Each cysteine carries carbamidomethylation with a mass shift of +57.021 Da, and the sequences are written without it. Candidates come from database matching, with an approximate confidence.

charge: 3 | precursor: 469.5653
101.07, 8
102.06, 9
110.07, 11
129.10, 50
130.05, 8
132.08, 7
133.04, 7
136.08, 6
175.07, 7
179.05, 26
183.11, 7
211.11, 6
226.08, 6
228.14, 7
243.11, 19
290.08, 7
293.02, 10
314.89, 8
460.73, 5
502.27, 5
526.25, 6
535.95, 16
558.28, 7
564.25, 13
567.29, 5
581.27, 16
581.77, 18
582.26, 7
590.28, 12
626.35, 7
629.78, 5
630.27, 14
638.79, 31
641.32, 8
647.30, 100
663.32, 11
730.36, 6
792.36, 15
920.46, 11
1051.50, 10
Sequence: INQMKEVKEQC - 0.99
Formula: C57H99N17O20S2
Mass error: +3.3 ppm
Matched intensity: 63%
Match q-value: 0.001
Protein: Golgi membrane protein 1 (GOLM1, Q8NBJ4)
Protein positions: 160-170
Organism: Homo sapiens
Precursor neutral mass: 1405.674 Da
Order not shown by the fragments: K8-Q10
Assigned peaks:
101.07, 8 Q immonium
102.06, 9 E immonium
110.07, 11 unassigned
129.10, 50 unassigned
130.05, 8 unassigned
132.08, 7 unassigned
133.04, 7 C(cam) immonium
136.08, 6 unassigned
175.07, 7 unassigned
179.05, 26 y1
183.11, 7 unassigned
211.11, 6 b2-NH3
226.08, 6 unassigned
228.14, 7 b2
243.11, 19 NQ internal
290.08, 7 y2-NH3
293.02, 10 unassigned
314.89, 8 unassigned
460.73, 5 y7(2+)
502.27, 5 unassigned
526.25, 6 y8(2+)
535.95, 16 unassigned
558.28, 7 unassigned
564.25, 13 y4
567.29, 5 unassigned
581.27, 16 y9-H2O(2+)
581.77, 18 y9-NH3(2+)
582.26, 7 unassigned
590.28, 12 y9(2+)
626.35, 7 unassigned
629.78, 5 unassigned
630.27, 14 unassigned
638.79, 31 y10-NH3(2+)
641.32, 8 unassigned
647.30, 100 y10(2+)
663.32, 11 y5
730.36, 6 unassigned
792.36, 15 y6
920.46, 11 y7
1051.50, 10 y8

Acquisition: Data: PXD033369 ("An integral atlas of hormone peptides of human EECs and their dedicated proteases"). Taxonomy: Homo sapiens. Conditions of this sample: genotype: wild type. The spectra come from peptides that were not subjected to protease digestion. MS used: Orbitrap Exploris 480.